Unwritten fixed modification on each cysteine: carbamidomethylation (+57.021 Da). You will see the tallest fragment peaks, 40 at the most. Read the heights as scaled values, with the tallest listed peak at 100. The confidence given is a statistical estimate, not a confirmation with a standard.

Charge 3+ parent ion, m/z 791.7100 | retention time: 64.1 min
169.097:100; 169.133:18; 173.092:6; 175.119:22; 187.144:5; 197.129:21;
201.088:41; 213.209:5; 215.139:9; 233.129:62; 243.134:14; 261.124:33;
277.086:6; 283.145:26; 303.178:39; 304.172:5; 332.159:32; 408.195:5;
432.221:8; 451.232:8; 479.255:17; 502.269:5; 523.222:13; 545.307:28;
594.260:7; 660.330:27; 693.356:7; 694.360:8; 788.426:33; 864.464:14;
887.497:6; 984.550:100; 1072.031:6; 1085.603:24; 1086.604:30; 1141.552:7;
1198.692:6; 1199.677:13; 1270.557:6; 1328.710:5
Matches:
1) APYFDGM[+15.9949]TM[+15.9949]ELTPVKDIEGAR, probability 99%
Modifications: oxidation on M7 and oxidation on M9
Chemical formula: C103H161N25O35S2
Precursor error: +2.2 ppm
Bonds covered: 13 of 20
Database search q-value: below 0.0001
Order not shown by the fragments: A1-P2, F4-D5, G6-E10, G19-A20
Ions assigned: {"y1": 175.12, "y3": 303.18, "y4": 432.22, "y5": 545.31, "y6": 660.33, "y7": 788.43, "y8": 887.50, "y9": 984.55, "y10": 1085.60, "y11": 1198.69, "b2": 169.10, "b3": 332.16, "b5": 594.26, "internal PV-CO": 169.13, "internal LT-CO": 187.14, "internal PV": 197.13, "internal LT": 215.14, "internal PY-CO": 233.13, "internal EL": 243.13, "internal PY": 261.12, "internal M[+15.9949]E": 277.09, "internal PYF": 408.20, "internal PYFD": 523.22, "y10 isotope": 1086.60}

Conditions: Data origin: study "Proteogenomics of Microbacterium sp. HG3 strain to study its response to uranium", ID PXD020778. Biological source: Microbacterium sp. Sample details: strain: HG3. Digest: trypsin. Spectrometer: Q Exactive HF.